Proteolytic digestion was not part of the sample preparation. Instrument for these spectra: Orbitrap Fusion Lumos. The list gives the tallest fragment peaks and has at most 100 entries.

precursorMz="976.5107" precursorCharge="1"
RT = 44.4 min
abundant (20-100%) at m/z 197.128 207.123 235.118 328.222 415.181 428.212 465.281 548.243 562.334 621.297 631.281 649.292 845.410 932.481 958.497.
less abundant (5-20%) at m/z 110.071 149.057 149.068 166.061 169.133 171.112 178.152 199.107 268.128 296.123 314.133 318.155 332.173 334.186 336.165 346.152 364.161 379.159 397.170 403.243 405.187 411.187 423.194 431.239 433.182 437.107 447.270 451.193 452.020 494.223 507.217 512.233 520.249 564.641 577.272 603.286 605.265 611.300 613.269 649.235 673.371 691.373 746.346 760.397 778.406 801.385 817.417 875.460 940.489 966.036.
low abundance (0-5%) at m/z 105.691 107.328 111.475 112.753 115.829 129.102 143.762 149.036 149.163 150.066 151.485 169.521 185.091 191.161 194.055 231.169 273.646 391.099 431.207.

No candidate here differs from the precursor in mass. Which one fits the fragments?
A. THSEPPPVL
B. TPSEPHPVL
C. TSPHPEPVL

Selected: B, TPSEPHPVL.

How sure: firm
What each peak is: 231.169 -> y2; 328.222 -> y3; 465.281 -> y4; 562.334 -> y5; 691.373 -> y6; 778.406 -> y7; 875.460 -> y8; 199.107 -> b2; 415.181 -> b4; 512.233 -> b5; 649.292 -> b6; 746.346 -> b7; 845.410 -> b8; 447.270 -> y4-H2O; 673.371 -> y6-H2O; 760.397 -> y7-H2O; 397.170 -> b4-H2O; 494.223 -> b5-H2O; 631.281 -> b6-H2O; 171.112 -> a2; 621.297 -> a6; 817.417 -> a8; 958.497 -> p-H2O; 169.133 -> internal-PV-CO; 185.091 -> internal-PS; 197.128 -> internal-PV; 207.123 -> internal-PH-CO; 235.118 -> internal-PH; 296.123 -> internal-PSE-H2O; 314.133 -> internal-PSE; 332.173 -> internal-PHP; 334.186 -> internal-HPV; 346.152 -> internal-EPH-H2O; 364.161 -> internal-EPH; 411.187 -> internal-PSEP; 431.239 -> internal-PHPV; 451.193 -> internal-SEPH; 548.243 -> internal-PSEPH; 110.071 -> immonium H